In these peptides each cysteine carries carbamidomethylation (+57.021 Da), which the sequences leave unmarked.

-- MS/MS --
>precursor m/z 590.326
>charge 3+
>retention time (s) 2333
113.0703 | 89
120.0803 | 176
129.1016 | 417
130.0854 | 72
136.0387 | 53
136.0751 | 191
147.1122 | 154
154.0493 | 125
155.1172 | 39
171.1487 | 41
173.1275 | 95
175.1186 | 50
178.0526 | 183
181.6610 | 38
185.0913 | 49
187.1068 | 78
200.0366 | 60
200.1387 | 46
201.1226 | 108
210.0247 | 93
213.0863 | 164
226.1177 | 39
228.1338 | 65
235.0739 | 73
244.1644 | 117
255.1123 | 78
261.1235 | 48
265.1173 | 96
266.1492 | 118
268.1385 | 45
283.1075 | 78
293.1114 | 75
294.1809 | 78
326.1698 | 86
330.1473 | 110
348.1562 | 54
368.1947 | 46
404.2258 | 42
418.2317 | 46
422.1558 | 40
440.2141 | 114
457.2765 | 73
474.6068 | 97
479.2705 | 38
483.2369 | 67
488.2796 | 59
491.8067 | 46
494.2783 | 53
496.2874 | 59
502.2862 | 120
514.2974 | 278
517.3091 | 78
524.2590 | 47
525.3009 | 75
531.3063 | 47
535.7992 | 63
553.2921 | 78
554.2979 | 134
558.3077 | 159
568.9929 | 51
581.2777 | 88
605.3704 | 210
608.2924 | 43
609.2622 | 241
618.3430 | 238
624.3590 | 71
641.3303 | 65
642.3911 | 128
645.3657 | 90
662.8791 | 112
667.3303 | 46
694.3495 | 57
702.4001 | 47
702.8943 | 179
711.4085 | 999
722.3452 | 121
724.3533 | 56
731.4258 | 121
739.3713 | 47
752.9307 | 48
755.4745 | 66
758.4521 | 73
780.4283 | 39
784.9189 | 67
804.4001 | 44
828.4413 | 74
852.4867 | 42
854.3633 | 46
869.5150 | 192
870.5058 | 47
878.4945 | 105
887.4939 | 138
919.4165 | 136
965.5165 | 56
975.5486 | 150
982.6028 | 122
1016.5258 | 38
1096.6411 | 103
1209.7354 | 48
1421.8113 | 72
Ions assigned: {"147.11": "y1", "457.28": "y4", "514.30": "y5", "642.39": "y6", "755.47": "y7", "869.52": "y8", "982.60": "y9", "491.81": "y9^2", "1096.64": "y10", "1209.74": "y11", "605.37": "y11^2", "662.88": "y12^2", "1421.81": "y13", "711.41": "y13^2", "474.61": "y13^3", "784.92": "y14^2", "828.44": "y15^2", "201.12": "b2", "348.16": "b3", "129.10": "y1-H2O", "130.09": "y1-NH3", "852.49": "y8-NH3", "702.40": "y13-H2O^2", "702.89": "y13-NH3^2", "752.93": "y14-CH4SO^2", "330.15": "b3-H2O", "173.13": "a2", "568.99": "precursor-CH4SO^3", "326.17": "PDL internal", "368.19": "GPNV internal", "440.21": "PDLN internal"}
Assignment: ISM(ox)PDLNLNLKGPNVK
Confidence: 0.99
Lower-ranked matches: -
Chemical formula: C77H133N21O24S
Intensity explained: 43%
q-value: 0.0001
From protein: AHNAK nucleoprotein (Ahnak, E9Q616)
Neutral mass: 1767.956 Da
Order not shown by the fragments: P13-V15

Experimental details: The sample derives from Mus musculus. Conditions of this sample: material: keratinocytes; genotype: Cre-inducible TurboID-MAP3K1 transgenic. The digesting enzyme was trypsin. Instrument: Orbitrap Eclipse; fragmentation: HCD.